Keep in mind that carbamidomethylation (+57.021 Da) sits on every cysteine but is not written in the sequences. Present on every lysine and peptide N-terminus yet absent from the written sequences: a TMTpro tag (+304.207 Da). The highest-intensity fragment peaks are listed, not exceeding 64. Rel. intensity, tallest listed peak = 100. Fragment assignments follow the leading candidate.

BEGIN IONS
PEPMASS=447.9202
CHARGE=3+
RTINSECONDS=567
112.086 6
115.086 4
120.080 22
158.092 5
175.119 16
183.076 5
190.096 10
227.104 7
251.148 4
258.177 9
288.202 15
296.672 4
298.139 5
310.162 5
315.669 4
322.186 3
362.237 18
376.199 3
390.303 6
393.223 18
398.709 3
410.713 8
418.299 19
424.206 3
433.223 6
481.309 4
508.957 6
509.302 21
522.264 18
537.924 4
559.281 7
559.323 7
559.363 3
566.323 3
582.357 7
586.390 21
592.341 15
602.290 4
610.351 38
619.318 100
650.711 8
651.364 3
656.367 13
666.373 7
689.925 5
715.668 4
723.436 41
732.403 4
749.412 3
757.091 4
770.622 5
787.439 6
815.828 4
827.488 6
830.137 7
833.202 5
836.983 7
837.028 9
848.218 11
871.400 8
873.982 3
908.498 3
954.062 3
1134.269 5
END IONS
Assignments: 175.119 y1 +R, 322.186 y2 +F, 393.223 y3 +A, 522.264 y4 +E, 619.318 y5 +P, 310.162 y5(2+), 732.403 y6 +I, 362.237 b1 +G, 509.302 b2 +F, 610.351 b3 +T, 723.436 b4 +I, 158.092 y1-NH3, 376.199 y3-NH3, 602.290 y5-NH3, 592.341 b3-H2O, 481.309 a2, 582.357 a3, 227.104 int PE, 298.139 int PEA, 112.086 imm R-NH3, 120.080 imm F
Assignment: GFTIPEAFR (0.99)
Modifications: only the fixed ones
Elemental formula: C57[13C]7H97N13[15N]2O16
Monoisotopic mass: 1340.7413 Da
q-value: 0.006
Protein match: Chloride intracellular channel protein 1 (CLIC1, O00299)
Protein positions: 196-204
Organism: Homo sapiens
Measured neutral mass: 1340.739 Da
Order not shown by the fragments: none

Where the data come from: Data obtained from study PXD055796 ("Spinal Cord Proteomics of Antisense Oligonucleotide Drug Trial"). This one is from Homo sapiens. The sample: run type: fraction series; material: spinal cord tissue; extract: high-pH reversed-phase peptide fraction; fraction: 05. Proteolysis: trypsin. These are HCD spectra acquired on Orbitrap Astral.